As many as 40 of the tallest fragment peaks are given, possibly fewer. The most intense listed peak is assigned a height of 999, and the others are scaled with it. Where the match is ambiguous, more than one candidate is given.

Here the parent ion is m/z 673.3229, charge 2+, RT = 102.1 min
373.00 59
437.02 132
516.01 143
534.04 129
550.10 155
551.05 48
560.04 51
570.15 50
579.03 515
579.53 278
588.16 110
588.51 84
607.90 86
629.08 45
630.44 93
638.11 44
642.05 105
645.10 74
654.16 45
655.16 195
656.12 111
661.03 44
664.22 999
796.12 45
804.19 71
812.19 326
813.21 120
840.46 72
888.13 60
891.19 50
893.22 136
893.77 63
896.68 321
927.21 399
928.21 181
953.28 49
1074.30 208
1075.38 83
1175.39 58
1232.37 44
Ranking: {"LGTFDFDLFDR": 0.99}
Mods: none; Chemical formula: C63H88N14O19; Calculated mass: 1344.6350 Da; Share of listed intensity explained: 55%; Bonds covered: 7 of 10; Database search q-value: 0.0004; Observed mass: 1344.631 Da
Fragment annotation: 437.02: y3; 516.01: b5-H2O; 534.04: b5; 550.10: y4; 551.05: y4 13C; 588.16: y9(2+); 664.22: parent-H2O(2+); 796.12: b7; 812.19: y6; 813.21: y6 13C; 891.19: b8-H2O; 927.21: y7; 928.21: y7 13C; 1074.30: y8; 1075.38: y8 13C; 1175.39: y9; 1232.37: y10

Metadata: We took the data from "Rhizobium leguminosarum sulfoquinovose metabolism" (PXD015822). Organism of origin: Rhizobium cf. leguminosarum. Sample conditions: material: whole cell lysate; treatment: sulfoquinovose. Proteins were proteolysed with trypsin. The mass spectrometer used was LTQ Orbitrap Elite, with CID as the fragmentation method. MS2 resolution: low (0.5 m/z tolerance).